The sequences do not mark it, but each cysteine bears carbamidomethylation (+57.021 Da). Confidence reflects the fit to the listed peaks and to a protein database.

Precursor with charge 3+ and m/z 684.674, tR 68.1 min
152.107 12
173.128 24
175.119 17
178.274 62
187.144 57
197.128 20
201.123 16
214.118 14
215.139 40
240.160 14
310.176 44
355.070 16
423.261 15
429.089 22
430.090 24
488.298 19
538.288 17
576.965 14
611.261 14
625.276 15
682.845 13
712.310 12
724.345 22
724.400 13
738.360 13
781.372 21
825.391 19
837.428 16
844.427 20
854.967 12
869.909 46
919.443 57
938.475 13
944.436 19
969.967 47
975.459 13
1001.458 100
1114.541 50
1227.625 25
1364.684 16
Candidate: LTVNMEHLIGYNEDIYK - 99%
Modified residues: none | Intensity explained: 67% | Backbone bonds with an ion: 12 of 16 | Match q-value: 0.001 | Observed mass: 2051.000 Da | Cleavage: one end was not made by the enzyme | Stretches of unproven order: N4-E6, N12-E13, Y16-K17
Peak labels:
TV-CO internal	173.128
a2	187.144
b2-H2O	197.128
TV internal	201.123
VN internal	214.118
b2	215.139
y2	310.176
y3	423.261
y4	538.288
y11^2	682.845
y12-H2O^2	738.360
y6	781.372
b7	825.391
y14^2	869.909
y15^2	919.443
b8	938.475
y7	944.436
y16^2	969.967
y8	1001.458
y9	1114.541
y10	1227.625
y11	1364.684

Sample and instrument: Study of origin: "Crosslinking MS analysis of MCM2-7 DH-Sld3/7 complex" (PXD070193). Origin (species): Saccharomyces cerevisiae. Recorded for this sample: run type: fraction series; material: purified MCM2-7 double hexamer-Sld3/Sld7 protein complex; treatment: BS3 crosslinking; dose: 5 mM BS3; extract: tryptic peptides, size exclusion enriched crosslinked peptides; fraction: SEC fraction 9. Protein cleavage by trypsin. For these measurements the instrument was Orbitrap Fusion Lumos.